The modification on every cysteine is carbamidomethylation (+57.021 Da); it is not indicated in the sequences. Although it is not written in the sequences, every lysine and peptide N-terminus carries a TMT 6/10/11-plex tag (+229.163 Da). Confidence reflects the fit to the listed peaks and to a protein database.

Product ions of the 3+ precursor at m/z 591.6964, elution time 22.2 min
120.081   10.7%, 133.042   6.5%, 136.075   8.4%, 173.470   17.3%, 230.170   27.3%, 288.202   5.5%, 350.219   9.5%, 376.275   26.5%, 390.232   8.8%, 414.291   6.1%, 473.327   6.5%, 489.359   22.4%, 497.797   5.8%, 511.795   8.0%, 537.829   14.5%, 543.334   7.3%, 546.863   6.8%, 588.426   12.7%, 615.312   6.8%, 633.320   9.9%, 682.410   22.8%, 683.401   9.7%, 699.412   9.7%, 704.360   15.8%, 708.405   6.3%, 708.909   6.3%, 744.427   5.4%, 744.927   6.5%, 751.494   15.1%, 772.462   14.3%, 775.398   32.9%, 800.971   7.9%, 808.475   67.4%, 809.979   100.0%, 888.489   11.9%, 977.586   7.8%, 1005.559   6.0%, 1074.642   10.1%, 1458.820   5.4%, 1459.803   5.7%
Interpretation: ALERPPEYVLK
Chance of being right: 99%
PTMs: only the fixed ones; Mass error: +4.0 ppm; Bond coverage: 8 of 10; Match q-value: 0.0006; Protein's organism: Chlamydomonas reinhardtii; Measured neutral mass: 1772.067 Da; Stretches of unproven order: A1-L2, P6-E7
Fragment ions:
ion	m/z
imm Y	136.08
cleaved tag	230.17
b(4)++	350.22
y(1)+	376.28
b(5)-NH3++	390.23
b(2)+	414.29
y(2)+	489.36
b(7)++	511.80
y(7)++	537.83
b(3)+	543.33
y(3)+	588.43
b(4)-NH3+	682.41
b(10)++	699.41
y(4)+	751.49
y(6)+	977.59
b(7)-NH3+	1005.56
y(7)+	1074.64

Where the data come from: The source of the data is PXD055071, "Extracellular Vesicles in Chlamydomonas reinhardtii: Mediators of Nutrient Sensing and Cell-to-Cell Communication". This one is from Chlamydomonas reinhardtii. The study examines extracellular vesicles released by the green microalga Chlamydomonas reinhardtii at different growth stages and under nitrogen depletion. EV proteomes were compared across logarithmic growth, nitrogen depletion and plateau (stationary) stage cultures, each in triplicate. The sample: material: extracellular vesicles from culture medium. Protein digestion was performed with trypsin. How were the spectra acquired? On Orbitrap Fusion, using HCD.